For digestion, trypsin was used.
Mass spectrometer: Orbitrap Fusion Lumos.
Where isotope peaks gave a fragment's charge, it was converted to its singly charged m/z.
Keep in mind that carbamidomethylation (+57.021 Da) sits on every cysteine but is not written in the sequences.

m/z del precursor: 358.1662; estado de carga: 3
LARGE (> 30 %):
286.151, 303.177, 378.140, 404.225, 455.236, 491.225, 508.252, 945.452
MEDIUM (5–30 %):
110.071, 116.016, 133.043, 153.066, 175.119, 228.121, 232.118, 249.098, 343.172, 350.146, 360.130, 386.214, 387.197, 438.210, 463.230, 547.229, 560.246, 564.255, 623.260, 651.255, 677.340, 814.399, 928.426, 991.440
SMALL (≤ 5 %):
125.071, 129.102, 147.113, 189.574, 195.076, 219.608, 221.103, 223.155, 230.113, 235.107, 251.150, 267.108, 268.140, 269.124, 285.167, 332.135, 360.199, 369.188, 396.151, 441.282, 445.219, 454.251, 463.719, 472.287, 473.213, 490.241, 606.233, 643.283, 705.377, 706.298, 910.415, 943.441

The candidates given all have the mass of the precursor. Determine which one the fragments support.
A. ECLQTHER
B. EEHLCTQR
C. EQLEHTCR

The peptide is EEHLCTQR (B). Count the b and y ions that match: 2 for A, 8 for B and 2 for C.

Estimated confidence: near certain, 99%
Fragment ions: 378.140 b3-18; 404.225 y3; 303.177 y2; 491.225 b4-18; 286.151 y2-17; 175.119 y1; 564.255 y4; 677.340 y5; 110.071 imm(H); 133.043 imm(C(cam)); 651.255 b5-18; 814.399 y6; 547.229 y4-17; 249.098 int. EH-18; 386.214 y3-18; 387.197 y3-17; 267.108 int. EH; 396.151 b3; 285.167 y2-18; 251.150 int. HL; 223.155 int. HL-28; 230.113 int. TQ; 189.574 b3-18^2; 943.441 y7